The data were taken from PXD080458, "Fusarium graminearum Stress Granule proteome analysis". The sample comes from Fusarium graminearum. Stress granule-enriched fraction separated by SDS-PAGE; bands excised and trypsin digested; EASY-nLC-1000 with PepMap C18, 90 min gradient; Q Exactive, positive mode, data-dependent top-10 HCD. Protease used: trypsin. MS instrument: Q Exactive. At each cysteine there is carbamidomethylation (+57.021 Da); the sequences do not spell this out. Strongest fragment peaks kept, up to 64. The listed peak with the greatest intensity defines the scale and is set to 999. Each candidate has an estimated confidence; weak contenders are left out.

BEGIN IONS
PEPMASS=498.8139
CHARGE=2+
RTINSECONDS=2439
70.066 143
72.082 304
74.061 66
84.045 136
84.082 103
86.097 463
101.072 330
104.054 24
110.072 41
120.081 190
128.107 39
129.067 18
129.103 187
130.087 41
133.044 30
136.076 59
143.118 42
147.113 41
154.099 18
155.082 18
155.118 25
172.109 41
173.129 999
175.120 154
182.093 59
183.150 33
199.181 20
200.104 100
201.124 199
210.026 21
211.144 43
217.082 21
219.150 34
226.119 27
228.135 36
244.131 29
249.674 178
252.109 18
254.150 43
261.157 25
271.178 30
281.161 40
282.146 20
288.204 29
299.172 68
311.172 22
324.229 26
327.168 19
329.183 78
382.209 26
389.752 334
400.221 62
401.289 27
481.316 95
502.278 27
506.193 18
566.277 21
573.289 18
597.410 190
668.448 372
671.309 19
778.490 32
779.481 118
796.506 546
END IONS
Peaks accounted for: 175.120: y1, 288.204: y2, 401.289: y3, 249.674: y4²⁺, 597.410: y5, 668.448: y6, 796.506: y7, 201.124: b2, 329.183: b3, 400.221: b4, 271.178: y2-NH3, 481.316: y4-NH3, 779.481: y7-NH3, 311.172: b3-H2O, 382.209: b4-H2O, 74.061: a1, 173.129: a2, 172.109: internal QA-CO, 183.150: internal PL-CO, 200.104: internal QA, 211.144: internal PL, 228.135: internal VQ, 299.172: internal VQA, 324.229: internal PLL, 70.066: immonium P, 72.082: immonium V, 84.045: immonium Q-NH3, 86.097: immonium L/I, 101.072: immonium Q
Best hit: TVQAVPLLR, probability 0.99
Modified residues: none | Calculated monoisotopic mass: 995.6128 Da | Precursor mass error: +0.5 ppm | Matched intensity: 74% | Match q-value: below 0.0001 | Protein match: Leucine carboxyl methyltransferase 1 (PPM1, Q4ICG8) | Location: 157-165 | Species: Gibberella zeae | Measured neutral mass: 995.613 Da | Residues the ladder does not order: T1-V2